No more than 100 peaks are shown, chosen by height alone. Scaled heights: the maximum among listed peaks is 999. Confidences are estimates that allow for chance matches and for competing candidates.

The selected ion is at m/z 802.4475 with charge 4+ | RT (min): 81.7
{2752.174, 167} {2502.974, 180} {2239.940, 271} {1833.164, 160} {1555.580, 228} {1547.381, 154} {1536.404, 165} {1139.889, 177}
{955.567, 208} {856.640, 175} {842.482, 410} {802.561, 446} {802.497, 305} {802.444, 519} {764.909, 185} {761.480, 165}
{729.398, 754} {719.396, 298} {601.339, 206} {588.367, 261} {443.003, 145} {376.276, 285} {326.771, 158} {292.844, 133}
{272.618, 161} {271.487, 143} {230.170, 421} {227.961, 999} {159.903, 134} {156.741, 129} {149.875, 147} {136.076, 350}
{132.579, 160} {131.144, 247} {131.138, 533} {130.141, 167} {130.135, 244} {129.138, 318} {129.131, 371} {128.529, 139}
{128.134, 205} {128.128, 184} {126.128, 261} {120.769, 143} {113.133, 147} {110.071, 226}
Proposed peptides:
1. (tmt)-EELQLLQEQGSYVGEVVK(tmt)PMDK(tmt) | 0.90
PTMs: a TMT 6/10/11-plex tag on the N-terminus, a TMT 6/10/11-plex tag on K18 and a TMT 6/10/11-plex tag on K22; Formula: C134[13C]12H239N30[15N]3O44S; Intensity explained: 52%; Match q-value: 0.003; Protein match: 26S proteasome regulatory subunit 8 (Rpt6, O18413); Neutral mass: 3205.761 Da
Peak labels: reporter ion at 126.128 | reporter ion at 128.128 | reporter ion at 128.134 | reporter ion at 129.131 | reporter ion at 129.138 | reporter ion at 130.135 | reporter ion at 130.141 | reporter ion at 131.138 | reporter ion at 131.144 | imm(Y) at 136.076 | tag ion at 230.170 | y1 at 376.276 | y6++ at 588.367 | b3 at 601.339 | y4 at 719.396 | b4 at 729.398 | prec++++ at 802.444 | b5 at 842.482 | b6 at 955.567

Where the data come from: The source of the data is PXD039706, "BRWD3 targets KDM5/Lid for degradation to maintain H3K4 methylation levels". The sample was sourced from Drosophila melanogaster. Conditions of this sample: material: embryos; time: 18-24 h after egg laying; extract: anti-HA immunoprecipitation; mixed conditions: BRWD3-HA IP and Oregon-R control IP, 3 replicates each. Proteins were proteolysed with trypsin. Spectra were acquired by HCD fragmentation; the instrument was Orbitrap Fusion.